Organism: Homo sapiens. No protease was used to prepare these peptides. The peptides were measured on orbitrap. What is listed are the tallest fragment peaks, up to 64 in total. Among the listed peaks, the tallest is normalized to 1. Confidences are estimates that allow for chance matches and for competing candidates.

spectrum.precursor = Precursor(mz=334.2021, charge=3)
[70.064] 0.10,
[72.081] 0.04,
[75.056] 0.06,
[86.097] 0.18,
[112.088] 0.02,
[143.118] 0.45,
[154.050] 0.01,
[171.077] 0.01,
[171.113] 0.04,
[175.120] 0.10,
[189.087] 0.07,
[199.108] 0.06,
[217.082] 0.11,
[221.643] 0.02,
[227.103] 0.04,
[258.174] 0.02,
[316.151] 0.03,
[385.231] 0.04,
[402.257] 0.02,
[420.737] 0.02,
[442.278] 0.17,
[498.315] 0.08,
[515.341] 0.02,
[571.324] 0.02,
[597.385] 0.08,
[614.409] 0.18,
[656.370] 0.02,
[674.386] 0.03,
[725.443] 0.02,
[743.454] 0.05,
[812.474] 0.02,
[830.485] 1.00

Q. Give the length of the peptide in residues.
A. 9 amino acid residues.

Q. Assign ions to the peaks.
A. 175.120: y1+ +R; 402.257: y3+ +AR; 515.341: y4+ +L; 258.174: y4++; 614.409: y5+ +V; 743.454: y6+ +E; 830.485: y7+ +S; 171.113: b2+ +GI; 385.231: y3-NH3+; 498.315: y4-NH3+; 597.385: y5-NH3+; 725.443: y6-H2O+; 812.474: y7-H2O+; 143.118: a2+; 189.087: int. SE-CO; 217.082: int. SE; 316.151: int. SEV; 72.081: imm(V); 86.097: imm(L/I); 112.088: imm(R-NH3)

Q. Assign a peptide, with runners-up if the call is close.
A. {"GISEVLARR": "confident, 99%"}

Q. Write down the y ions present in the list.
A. y1, y3, y4, y5, y6 and y7.